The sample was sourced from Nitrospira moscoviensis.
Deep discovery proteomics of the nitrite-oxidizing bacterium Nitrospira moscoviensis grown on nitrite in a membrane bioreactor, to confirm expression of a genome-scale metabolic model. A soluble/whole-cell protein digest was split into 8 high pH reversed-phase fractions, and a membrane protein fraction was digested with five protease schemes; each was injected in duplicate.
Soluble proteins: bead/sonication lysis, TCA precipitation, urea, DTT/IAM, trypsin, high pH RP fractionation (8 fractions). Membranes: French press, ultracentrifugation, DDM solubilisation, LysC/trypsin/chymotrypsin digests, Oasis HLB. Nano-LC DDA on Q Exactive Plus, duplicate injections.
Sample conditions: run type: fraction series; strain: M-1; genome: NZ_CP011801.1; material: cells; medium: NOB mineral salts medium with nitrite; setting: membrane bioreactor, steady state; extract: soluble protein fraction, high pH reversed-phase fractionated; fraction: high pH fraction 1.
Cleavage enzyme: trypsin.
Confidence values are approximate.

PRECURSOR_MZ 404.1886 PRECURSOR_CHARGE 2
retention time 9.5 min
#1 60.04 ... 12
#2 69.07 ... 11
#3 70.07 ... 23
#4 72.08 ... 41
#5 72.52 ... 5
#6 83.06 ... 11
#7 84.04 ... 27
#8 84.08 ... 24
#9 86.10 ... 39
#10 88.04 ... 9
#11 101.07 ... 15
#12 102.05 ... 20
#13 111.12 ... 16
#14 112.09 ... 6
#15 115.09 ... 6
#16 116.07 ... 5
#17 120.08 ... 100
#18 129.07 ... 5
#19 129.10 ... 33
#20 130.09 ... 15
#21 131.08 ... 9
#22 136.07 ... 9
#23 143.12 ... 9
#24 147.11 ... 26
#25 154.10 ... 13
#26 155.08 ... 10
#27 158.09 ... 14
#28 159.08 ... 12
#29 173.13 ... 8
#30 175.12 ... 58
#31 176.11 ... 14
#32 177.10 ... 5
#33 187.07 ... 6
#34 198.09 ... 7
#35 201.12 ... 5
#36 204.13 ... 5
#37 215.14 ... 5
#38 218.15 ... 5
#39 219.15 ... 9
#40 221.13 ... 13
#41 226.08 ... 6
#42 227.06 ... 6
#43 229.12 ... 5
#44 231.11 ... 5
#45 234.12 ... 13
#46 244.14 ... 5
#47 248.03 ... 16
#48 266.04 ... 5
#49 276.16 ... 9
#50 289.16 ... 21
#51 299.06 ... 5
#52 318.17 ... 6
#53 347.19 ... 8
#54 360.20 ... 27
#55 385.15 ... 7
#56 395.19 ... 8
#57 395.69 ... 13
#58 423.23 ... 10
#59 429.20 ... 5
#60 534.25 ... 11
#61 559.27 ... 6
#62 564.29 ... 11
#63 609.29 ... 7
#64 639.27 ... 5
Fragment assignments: 84.04 is immonium Q-17, 88.04 is immonium D, 101.07 is a1, 112.09 is immonium R-17, 120.08 is immonium F, 158.09 is y1-17, 175.12 is y1, 226.08 is b2-18, 227.06 is b2-17, 289.16 is y3, 360.20 is y4, 395.19 is parent-18^2, 564.29 is y6
Proposed sequence: QDGFAGGR (0.95)
Theoretical neutral mass: 806.3671 Da; Precursor mass error: -5.5 ppm; Bond coverage: 4 of 7; Observed mass: 806.363 Da; Residues the ladder does not order: Q1-D2, G3-F4